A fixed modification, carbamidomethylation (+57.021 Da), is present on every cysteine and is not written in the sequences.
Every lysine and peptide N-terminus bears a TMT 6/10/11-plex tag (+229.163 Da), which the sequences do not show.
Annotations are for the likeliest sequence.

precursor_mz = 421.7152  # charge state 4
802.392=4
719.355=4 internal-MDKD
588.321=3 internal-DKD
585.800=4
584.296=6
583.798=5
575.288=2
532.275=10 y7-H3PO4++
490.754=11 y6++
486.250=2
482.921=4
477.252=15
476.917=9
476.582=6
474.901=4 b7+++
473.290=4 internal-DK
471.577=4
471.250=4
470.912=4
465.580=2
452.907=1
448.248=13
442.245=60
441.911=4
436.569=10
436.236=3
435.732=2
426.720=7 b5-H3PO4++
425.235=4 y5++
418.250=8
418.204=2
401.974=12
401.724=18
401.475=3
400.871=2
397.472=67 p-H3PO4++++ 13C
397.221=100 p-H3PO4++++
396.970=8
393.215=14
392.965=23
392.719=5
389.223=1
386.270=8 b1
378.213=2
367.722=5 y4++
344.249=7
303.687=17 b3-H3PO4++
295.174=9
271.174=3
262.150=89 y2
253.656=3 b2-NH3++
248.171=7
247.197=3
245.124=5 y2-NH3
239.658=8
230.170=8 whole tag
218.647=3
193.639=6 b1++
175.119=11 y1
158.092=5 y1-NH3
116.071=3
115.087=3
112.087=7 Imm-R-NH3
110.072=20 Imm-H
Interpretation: RHT[+79.9663]MDKDSR
How sure: 0.99
Runners-up: none
Chemical formula: C60[13C]8H117N20[15N]2O23PS | Precursor error: -0.7 ppm | Bonds covered: 6 of 8 | Protein: Serine/threonine-protein kinase WNK1 (Wnk1, P83741) | Position in protein: 56-64 | Species: Mus musculus | Measured neutral mass: 1682.832 Da | Order not fixed by the main ion series: H2-T3, K6-D7

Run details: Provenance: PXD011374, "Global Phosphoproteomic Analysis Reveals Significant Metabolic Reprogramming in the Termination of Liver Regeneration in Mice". Origin (species): Mus musculus. Liver lysed in 8 M urea, reduced, alkylated and trypsin-digested. Peptides TMT-labelled and pooled, fractionated by high-pH reverse-phase HPLC into 12 fractions, IMAC phosphopeptide enrichment, then LC-MS/MS on a Q Exactive Plus. Sample details: material: liver; extract: phosphopeptides (IMAC enrichment). Proteolysis was carried out with trypsin. Mass spectrometer: Q Exactive Plus. Fragmentation method: HCD.